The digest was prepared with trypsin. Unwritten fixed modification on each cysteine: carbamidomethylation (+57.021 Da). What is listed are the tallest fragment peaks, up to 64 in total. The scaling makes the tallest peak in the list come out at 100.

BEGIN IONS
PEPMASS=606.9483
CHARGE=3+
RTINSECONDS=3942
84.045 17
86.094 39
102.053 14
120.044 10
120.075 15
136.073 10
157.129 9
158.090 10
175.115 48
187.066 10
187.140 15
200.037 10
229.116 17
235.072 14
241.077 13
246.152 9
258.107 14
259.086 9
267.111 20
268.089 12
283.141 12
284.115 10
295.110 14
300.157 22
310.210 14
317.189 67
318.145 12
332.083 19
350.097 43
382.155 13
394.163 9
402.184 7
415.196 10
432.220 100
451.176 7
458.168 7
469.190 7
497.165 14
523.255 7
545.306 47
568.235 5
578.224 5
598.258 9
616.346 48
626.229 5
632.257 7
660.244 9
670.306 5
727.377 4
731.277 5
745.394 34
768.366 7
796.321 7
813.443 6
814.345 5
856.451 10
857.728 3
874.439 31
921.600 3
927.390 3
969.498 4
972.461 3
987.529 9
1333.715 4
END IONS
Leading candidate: DSM[Oxidation]FYATLEEAIDAAR [confident, 99%]
Modifications: oxidation on M3
Error: +4.9 ppm
Intensity explained: 68%
Observed mass: 1817.823 Da
Residues whose order the peaks leave open: D1-M3
Identified fragments:
| m/z | ion |
|---|---|
| 432.220 | y4 |
| 317.189 | y3 |
| 175.115 | y1 |
| 616.346 | y6 |
| 545.306 | y5 |
| 350.097 | b3 |
| 86.094 | L/I immonium |
| 745.394 | y7 |
| 874.439 | y8 |
| 300.157 | y3-NH3 |
| 332.083 | b3-H2O |
| 229.116 | ID internal |
| 84.045 | E-H2O immonium |
| 295.110 | M[Oxidation]F internal |
| 102.053 | E immonium |
| 235.072 | SM[Oxidation] internal |
| 258.107 | DAA internal |
| 497.165 | b4 |
| 136.073 | Y immonium |
| 415.196 | y4-NH3 |
| 158.090 | y1-NH3 |
| 987.529 | y9 |
| 246.152 | y2 |
| 660.244 | b5 |
| 731.277 | b6 |
| 969.498 | y9-H2O |
| 727.377 | y7-H2O |
| 927.390 | b8-H2O |